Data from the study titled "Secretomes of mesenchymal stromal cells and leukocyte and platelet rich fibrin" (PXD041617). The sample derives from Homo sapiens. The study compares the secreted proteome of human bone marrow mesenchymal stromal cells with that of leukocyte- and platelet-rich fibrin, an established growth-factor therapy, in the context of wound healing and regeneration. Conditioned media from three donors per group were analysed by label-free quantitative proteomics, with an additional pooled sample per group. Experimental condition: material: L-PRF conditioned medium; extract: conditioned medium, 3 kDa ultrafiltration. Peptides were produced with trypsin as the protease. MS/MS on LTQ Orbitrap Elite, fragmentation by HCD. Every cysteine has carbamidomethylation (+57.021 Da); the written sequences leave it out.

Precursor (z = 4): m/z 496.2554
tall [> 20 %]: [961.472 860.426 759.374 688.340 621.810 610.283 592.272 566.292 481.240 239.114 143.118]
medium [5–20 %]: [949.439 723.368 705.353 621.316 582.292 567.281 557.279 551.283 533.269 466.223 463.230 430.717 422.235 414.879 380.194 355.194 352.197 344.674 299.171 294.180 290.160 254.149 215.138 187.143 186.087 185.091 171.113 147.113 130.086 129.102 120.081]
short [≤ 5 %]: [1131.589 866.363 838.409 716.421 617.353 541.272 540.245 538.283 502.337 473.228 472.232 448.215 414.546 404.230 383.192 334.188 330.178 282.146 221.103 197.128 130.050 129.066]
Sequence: HTIEEIQGLTTAHEQFK
Confidence in the match: 99%
Other contenders: n/a
Mass error: +1.0 ppm; Matched intensity: 84%; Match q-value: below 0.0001; Species: Homo sapiens; Observed mass: 1980.992 Da; Peptide ends: one end was not made by the enzyme; Stretches of unproven order: H1-T2, G8-L9
Peak annotations: y1 = 147.113, y2 = 294.180, y3 = 422.235, y4 = 551.283, y5 = 688.340, y5 2+ = 344.674, y6 = 759.374, y6 2+ = 380.194, y7 = 860.426, y7 2+ = 430.717, y8 = 961.472, y10 = 1131.589, y10 2+ = 566.292, b2 = 239.114, b3 = 352.197, b4 = 481.240, b5 = 610.283, b6 = 723.368, y1-H2O = 129.102, y1-NH3 = 130.086, y3-H2O = 404.230, y4-H2O = 533.269, y8-H2O 2+ = 472.232, y11-H2O 2+ = 621.316, y11-NH3 2+ = 621.810, b2-H2O = 221.103, b3-H2O = 334.188, b4-H2O = 463.230, b5-H2O = 592.272, b6-H2O = 705.353, a5 = 582.292, int GL-CO = 143.118, int GL = 171.113, int QG = 186.087, int TI-CO = 187.143, int TI-H2O = 197.128, int TI = 215.138, int IQG = 299.171, imm. F = 120.081